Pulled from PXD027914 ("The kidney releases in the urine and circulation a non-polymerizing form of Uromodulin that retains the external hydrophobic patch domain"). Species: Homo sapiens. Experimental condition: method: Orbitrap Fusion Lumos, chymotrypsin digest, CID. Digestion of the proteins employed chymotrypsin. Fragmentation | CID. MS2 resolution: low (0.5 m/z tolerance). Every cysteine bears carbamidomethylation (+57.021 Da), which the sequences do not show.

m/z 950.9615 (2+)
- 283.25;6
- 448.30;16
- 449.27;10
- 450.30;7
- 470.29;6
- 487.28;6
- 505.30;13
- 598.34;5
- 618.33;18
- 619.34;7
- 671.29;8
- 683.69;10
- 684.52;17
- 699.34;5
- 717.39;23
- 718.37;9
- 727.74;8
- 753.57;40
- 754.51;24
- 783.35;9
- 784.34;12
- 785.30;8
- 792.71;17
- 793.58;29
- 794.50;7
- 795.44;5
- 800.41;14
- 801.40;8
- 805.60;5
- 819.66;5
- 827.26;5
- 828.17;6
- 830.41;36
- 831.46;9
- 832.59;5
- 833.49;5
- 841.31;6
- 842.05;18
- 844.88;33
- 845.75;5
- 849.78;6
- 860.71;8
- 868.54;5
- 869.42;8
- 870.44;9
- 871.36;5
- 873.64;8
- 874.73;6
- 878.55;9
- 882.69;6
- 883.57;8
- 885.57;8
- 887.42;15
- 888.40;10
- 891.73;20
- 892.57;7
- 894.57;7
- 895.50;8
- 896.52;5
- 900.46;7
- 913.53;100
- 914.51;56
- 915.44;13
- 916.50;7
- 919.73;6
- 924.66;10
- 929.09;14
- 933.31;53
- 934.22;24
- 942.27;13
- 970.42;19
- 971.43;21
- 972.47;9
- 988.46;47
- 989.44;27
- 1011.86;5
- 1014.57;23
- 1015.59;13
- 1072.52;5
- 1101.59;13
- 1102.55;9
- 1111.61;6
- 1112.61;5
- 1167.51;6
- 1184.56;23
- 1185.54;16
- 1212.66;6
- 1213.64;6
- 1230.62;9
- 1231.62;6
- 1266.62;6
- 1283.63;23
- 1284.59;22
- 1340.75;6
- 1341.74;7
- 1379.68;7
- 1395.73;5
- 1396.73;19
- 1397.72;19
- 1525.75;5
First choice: AVEENQESTPVVIQQET 0.90
PTMs: none
Molecular formula: C79H129N21O33
Calculated mass: 1899.9062 Da
Precursor mass error: +1.2 ppm
Intensity explained: 53%
Bond coverage: 7 of 16
Species: Homo sapiens
Observed mass: 1899.908 Da
Termini: one end was not made by the enzyme
Fragment assignments: y4-H2O = 487.28; y4 = 505.30; y5 = 618.33; y5 M+1 = 619.34; b6 = 671.29; y6-H2O = 699.34; y6 = 717.39; y6 M+1 = 718.37; b7-NH3 = 783.35; b7 = 800.41; b7 M+1 = 801.40; b8-H2O = 869.42; b8-NH3 = 870.44; b8-NH3 M+1 = 871.36; b8 = 887.42; b8 M+1 = 888.40; y8-H2O = 895.50; y8 = 913.53; y8 M+1 = 914.51; prec-H2O 2+ = 942.27; b9-H2O = 970.42; b9-NH3 = 971.43; b9-NH3 M+1 = 972.47; b9 = 988.46; b9 M+1 = 989.44; y9 = 1014.57; y9 M+1 = 1015.59; y10 = 1101.59; y10 M+1 = 1102.55; b11-NH3 = 1167.51; b11 = 1184.56; b11 M+1 = 1185.54; y11-H2O = 1212.66; y11-NH3 = 1213.64; y11 = 1230.62; y11 M+1 = 1231.62; b12-NH3 = 1266.62; b12 = 1283.63; b12 M+1 = 1284.59; y12-H2O = 1340.75; y12-NH3 = 1341.74; b13-NH3 = 1379.68; b13 = 1396.73; b13 M+1 = 1397.72